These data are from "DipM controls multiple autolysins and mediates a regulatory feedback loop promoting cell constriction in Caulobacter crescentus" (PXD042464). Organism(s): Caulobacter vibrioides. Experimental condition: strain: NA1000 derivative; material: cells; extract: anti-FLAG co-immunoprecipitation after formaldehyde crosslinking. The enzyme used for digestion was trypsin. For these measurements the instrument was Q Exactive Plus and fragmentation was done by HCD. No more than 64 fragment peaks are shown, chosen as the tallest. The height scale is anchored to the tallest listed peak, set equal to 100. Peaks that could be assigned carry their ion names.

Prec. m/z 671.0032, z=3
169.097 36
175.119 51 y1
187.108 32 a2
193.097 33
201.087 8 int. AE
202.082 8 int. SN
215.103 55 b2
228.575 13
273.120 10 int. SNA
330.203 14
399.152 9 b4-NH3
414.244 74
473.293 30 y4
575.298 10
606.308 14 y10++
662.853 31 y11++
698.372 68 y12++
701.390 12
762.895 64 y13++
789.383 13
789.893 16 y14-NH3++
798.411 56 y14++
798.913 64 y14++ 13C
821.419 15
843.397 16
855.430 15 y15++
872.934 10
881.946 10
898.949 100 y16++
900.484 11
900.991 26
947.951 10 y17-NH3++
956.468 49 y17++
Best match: VDSNAEALSFFELDAARR
P(correct): 99%
Alternatives: none close
Modified residues: none
Calculated mass: 2009.9807 Da
Precursor error: +3.5 ppm
Explained intensity: 70%
Cleavages seen: 10 of 17
Taxon: Caulobacter vibrioides
Precursor neutral mass: 2009.988 Da
Peptide ends: one end was not made by the enzyme
Residues the ladder does not order: S9-D14, A15-R17